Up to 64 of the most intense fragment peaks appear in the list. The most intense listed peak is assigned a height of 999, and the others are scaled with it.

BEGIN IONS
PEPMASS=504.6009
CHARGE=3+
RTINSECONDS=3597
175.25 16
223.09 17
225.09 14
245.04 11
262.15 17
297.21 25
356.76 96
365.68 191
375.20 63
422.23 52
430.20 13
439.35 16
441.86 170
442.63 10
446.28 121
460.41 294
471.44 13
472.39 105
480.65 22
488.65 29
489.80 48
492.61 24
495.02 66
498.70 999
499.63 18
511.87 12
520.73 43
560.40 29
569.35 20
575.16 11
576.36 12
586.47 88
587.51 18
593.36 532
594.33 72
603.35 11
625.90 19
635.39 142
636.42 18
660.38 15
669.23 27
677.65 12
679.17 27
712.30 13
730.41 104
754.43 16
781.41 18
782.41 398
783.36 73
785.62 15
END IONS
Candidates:
* (tmt)-LEYFHSMLSR	secure
Modifications: a TMT 6/10/11-plex tag on the N-terminus; Formula: C66[13C]4H107N16[15N]O18S; Theoretical neutral mass: 1510.7805 Da; Error: +0.2 ppm; Bonds covered: 6 of 9; From protein: Inhibitor of Bruton tyrosine kinase (Ibtk, Q6ZPR6); Species: Mus musculus; Measured neutral mass: 1510.781 Da
Matched peaks:
  297.21 y5^2
  356.76 y6-18^2
  365.68 y6^2
  375.20 y3
  460.41 b5^2
  472.39 b2
  495.02 b6-18^2
  498.70 precursor-18^3
  520.73 y8^2
  560.40 b7-18^2
  593.36 y5
  594.33 y5 iso1
  635.39 b3
  636.42 b3 iso1
  669.23 b9^2
  730.41 y6
  782.41 b4
  783.36 b4 iso1

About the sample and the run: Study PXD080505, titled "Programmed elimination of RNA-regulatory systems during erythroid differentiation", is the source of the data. The study covers Homo sapiens and Mus musculus. Sample details: material: sorted blood reticulocytes; method: TMT multiplexed, SPS-MS3 with FAIMS; fraction: BPRP fraction 08. Digestion enzyme: trypsin. Fragmentation: CID. The fragment scans are low resolution (about ±0.5 m/z).